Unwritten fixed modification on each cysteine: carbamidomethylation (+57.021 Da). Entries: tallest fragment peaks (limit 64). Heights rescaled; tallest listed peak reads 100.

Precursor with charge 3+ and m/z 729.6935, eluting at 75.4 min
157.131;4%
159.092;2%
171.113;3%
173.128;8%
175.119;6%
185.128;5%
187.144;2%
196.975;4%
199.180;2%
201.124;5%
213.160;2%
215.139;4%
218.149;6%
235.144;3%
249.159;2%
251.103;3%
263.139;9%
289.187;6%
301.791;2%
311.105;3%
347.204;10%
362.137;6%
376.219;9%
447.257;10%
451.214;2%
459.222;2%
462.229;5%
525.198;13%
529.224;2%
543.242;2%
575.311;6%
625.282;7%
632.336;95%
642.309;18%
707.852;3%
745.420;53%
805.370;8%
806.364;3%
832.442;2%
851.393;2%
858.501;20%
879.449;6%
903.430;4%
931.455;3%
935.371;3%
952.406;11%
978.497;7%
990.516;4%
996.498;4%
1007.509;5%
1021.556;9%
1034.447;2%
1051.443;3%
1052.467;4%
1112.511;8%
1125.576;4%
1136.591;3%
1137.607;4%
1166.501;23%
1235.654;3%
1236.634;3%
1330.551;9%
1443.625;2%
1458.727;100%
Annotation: 157.131 -> a2, 171.113 -> internal LG, 185.128 -> b2, 201.124 -> y2-NH3, 218.149 -> y2, 235.144 -> internal VY-CO, 263.139 -> internal VY, 289.187 -> y3, 311.105 -> internal YM[+15.9949], 362.137 -> internal M[+15.9949]VD, 376.219 -> y4, 447.257 -> y5, 525.198 -> internal YM[+15.9949]VD, 543.242 -> b5, 575.311 -> y6, 625.282 -> b6-NH3, 632.336 -> y7, 642.309 -> b6, 745.420 -> y8, 805.370 -> b7, 858.501 -> y9, 935.371 -> b8-NH3, 952.406 -> b8, 1021.556 -> y10, 1034.447 -> b9-NH3, 1136.591 -> y11, 1166.501 -> b10, 1235.654 -> y12
Shortlist:
* LADENVYM[+15.9949]VDYLLGQASAAK	firm, 99%
Molecular formula: C96H151N23O33S | Monoisotopic mass: 2186.0565 Da | Precursor mass error: +1.0 ppm | Matched intensity: 59% | Bonds covered: 15 of 19 | Source protein: Small-subunit processome Utp12 domain-containing protein (SMACR_02640, A0A8S9A846) | Measured neutral mass: 2186.059 Da

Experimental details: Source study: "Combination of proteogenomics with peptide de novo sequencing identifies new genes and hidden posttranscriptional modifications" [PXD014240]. Species sampled: Sordaria macrospora. The peptides result from digestion with trypsin.